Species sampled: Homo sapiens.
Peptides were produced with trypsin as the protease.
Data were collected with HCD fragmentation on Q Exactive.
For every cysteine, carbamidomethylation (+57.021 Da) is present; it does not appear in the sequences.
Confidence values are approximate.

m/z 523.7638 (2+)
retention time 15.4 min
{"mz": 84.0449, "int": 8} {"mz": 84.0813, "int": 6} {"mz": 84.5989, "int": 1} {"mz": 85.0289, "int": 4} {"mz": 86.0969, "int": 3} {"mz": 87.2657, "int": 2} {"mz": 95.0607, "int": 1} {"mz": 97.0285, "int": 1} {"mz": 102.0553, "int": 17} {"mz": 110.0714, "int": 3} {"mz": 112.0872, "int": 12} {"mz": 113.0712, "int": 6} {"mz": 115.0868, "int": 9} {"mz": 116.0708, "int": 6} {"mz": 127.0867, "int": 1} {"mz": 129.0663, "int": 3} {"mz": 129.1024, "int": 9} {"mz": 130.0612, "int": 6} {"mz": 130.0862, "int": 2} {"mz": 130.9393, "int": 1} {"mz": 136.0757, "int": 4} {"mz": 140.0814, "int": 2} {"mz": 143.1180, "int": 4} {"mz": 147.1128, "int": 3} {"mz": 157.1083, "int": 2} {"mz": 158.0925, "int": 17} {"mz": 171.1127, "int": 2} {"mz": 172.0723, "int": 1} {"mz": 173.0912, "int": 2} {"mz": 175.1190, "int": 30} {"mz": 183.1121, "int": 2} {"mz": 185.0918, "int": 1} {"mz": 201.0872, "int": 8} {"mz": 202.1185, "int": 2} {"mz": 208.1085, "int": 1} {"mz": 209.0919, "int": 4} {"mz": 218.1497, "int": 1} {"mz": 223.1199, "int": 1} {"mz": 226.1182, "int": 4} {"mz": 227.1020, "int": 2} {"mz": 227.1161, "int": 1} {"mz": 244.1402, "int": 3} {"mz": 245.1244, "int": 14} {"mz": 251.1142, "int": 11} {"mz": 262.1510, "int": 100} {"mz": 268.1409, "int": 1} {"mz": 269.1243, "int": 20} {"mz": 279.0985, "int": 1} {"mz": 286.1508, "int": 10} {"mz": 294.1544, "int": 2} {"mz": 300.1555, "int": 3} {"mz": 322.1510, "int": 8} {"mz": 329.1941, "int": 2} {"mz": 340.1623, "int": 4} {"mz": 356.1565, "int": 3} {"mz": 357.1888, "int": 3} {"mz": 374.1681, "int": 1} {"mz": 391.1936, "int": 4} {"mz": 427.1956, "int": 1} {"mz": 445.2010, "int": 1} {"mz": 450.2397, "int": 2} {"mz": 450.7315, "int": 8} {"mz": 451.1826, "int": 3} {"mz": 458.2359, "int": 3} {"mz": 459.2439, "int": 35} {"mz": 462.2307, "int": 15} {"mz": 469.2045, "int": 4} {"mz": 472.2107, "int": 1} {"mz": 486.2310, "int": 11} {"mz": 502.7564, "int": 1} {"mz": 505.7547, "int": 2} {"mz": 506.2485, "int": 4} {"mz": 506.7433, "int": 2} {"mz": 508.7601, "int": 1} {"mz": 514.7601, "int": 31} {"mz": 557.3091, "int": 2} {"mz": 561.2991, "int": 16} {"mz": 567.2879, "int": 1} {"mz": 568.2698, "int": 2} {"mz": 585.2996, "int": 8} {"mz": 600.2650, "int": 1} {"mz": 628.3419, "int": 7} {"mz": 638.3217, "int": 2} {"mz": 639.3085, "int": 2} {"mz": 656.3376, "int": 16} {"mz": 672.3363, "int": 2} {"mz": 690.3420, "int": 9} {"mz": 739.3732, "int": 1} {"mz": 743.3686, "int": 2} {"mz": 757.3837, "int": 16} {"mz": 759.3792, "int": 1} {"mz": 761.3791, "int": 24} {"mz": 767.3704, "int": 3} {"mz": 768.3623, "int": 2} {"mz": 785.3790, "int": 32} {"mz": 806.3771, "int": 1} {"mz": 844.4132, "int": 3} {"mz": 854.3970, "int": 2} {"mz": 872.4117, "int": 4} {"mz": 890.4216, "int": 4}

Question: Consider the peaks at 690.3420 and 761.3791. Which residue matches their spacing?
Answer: The distance between the peaks is 71.0371, which fits the residue mass of alanine (A), 71.0371.

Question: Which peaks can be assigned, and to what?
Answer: {"y1": 175.1190, "y2": 262.1510, "y3": 391.1936, "y4": 462.2307, "y5": 561.2991, "y6": 690.3420, "y7": 761.3791, "y8++": 459.2439, "b2": 286.1508, "b3": 357.1888, "b4": 486.2310, "b5": 585.2996, "b6": 656.3376, "b7": 785.3790, "b8": 872.4117, "y1-H2O": 157.1083, "y1-NH3": 158.0925, "y2-H2O": 244.1402, "y2-NH3": 245.1244, "y3-NH3": 374.1681, "y4-NH3": 445.2010, "y6-H2O": 672.3363, "y7-H2O": 743.3686, "y8-H2O++": 450.2397, "y8-NH3++": 450.7315, "b2-H2O": 268.1409, "b2-NH3": 269.1243, "b3-NH3": 340.1623, "b4-NH3": 469.2045, "b5-H2O": 567.2879, "b5-NH3": 568.2698, "b6-H2O": 638.3217, "b6-NH3": 639.3085, "b7-H2O": 767.3704, "b8-H2O": 854.3970, "a1": 102.0553, "a3": 329.1941, "a4": 458.2359, "a6": 628.3419, "a7": 757.3837, "a8": 844.4132, "p-H2O++": 514.7601, "int. VA-CO": 143.1180, "int. VA": 171.1127, "int. AE-CO": 173.0912, "int. AE": 201.0872, "int. AEV": 300.1555, "Imm-E-H2O": 84.0449, "Imm-R-NH3": 112.0872}

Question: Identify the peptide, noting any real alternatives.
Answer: ERAEVAESR
Est. probability: 99%

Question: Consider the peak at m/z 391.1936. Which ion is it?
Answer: Assignment for m/z 391.1936: y3, i.e. the last 3 residues (ESR), charge 1+.

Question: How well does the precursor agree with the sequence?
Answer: The expected m/z is 523.7649, making the error -2.1 ppm.

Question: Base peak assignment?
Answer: The signal at m/z 262.1510 corresponds to y2, namely the last 2 residues (SR), charge 1+.